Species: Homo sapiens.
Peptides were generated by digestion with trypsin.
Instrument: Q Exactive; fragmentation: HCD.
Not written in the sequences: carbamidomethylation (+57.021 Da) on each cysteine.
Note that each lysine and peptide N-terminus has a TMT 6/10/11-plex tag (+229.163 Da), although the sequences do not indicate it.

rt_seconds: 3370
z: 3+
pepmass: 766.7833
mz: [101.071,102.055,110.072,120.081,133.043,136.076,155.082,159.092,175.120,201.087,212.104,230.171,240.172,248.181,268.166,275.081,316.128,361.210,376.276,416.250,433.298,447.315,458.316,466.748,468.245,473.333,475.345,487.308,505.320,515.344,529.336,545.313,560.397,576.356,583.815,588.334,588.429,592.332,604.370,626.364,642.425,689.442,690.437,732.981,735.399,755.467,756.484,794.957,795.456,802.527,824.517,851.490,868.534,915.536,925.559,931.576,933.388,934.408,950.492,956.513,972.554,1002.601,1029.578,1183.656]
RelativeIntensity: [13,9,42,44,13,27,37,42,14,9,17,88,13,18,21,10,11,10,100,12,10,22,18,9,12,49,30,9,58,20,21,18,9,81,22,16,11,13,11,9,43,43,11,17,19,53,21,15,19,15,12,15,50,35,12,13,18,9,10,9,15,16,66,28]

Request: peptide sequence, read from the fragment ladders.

The precursor at m/z 766.7833 with charge 3+ has a neutral mass of 2297.328 Da.

y series, reading in from the C-terminus, initial value water plus a proton (19.018):
y1 376.276: +357.258 = K(+229.16)
y2 505.320: +129.044 = E
y3 576.356: +71.036 = A
y4 689.442: +113.086 = L/I
y5 802.527: +113.085 = L/I
y6 931.576: +129.049 = E
y7 1002.601: +71.025 = A
Between the last y ion and the whole peptide (MH+): 1295.73 = an unread stretch

b series, read from the N-terminus, starting from a proton (1.007):
b1 416.250: +415.243 = W with the terminal +229.16
b2 529.336: +113.086 = L/I
b3 642.425: +113.089 = L/I
b5 915.536: +273.111 = tentatively C(+57.02) + L/I, or S + W, order unknown
b6 1029.578: +114.042 = N
b8 1183.656: +154.078 = tentatively G + P, order unknown

Given the precursor mass, the b ion at 1183.656 and the y ion at 1002.601 break bonds that are 113.09 apart: L/I

What the steps support is WLL{273.111}N{154.078}LAELLAEK; they leave the rest open. L = Leu or Ile.

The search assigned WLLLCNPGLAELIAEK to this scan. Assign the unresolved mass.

273.111: LC(+57.02), 273.115 by calculation
154.078: PG, 154.074 by calculation
Its calculated mass is 2297.322 Da, and the precursor gives 2297.328.

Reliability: 99%
Annotated peaks:
mz,ion
376.28,y1
230.17,cleaved tag
576.36,y3
1029.58,b6
505.32,y2
642.43,b3
689.44,y4
159.09,W immonium
915.54,b5
1183.66,b8
529.34,b2
268.17,PGL internal
1002.60,y7
802.53,y5
133.04,C(cam) immonium
931.58,y6
416.25,b1
468.25,PGLAE internal
487.31,y2-H2O
102.06,E immonium